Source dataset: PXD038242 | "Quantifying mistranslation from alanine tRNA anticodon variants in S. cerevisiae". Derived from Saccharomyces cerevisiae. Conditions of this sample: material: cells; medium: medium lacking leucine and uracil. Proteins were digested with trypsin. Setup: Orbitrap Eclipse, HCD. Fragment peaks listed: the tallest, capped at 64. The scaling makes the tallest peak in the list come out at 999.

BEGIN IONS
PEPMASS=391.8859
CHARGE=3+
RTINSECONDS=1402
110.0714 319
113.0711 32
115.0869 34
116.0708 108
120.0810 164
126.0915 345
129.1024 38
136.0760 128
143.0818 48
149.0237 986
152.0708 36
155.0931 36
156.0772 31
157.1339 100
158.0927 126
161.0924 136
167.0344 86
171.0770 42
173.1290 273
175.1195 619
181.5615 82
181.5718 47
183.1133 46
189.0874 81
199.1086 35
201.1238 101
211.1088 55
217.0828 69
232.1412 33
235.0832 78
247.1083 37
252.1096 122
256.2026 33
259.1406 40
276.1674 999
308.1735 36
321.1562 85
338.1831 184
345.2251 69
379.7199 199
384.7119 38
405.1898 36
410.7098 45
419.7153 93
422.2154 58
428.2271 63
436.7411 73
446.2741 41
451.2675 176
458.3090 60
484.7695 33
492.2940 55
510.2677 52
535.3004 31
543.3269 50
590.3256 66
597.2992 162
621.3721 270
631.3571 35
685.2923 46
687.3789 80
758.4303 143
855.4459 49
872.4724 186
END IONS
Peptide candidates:
#1 TSINHK(ac)IYR - 0.99
Modifications: acetylation on K6; Molecular formula: C52H84N16O15; Mass error: +4.8 ppm; Matched intensity: 42%; Bond coverage: 7 of 8; Source protein: Large ribosomal subunit protein uL3 (RPL3, P14126); Protein positions: 276-284; Taxon: Saccharomyces cerevisiae; Precursor neutral mass: 1172.636 Da
Labelled peaks: 175.12 [y1]; 338.18 [y2]; 451.27 [y3]; 621.37 [y4]; 758.43 [y5]; 379.72 [y5++]; 872.47 [y6]; 436.74 [y6++]; 189.09 [b2]; 158.09 [y1-NH3]; 321.16 [y2-NH3]; 855.45 [y6-NH3]; 428.23 [y6-NH3++]; 484.77 [y7-NH3++]; 171.08 [b2-H2O]; 161.09 [a2]; 422.22 [int. NHK(ac)]; 535.30 [int. INHK(ac)]; 110.07 [H immonium]; 126.09 [K(ac)-NH3 immonium]; 136.08 [Y immonium]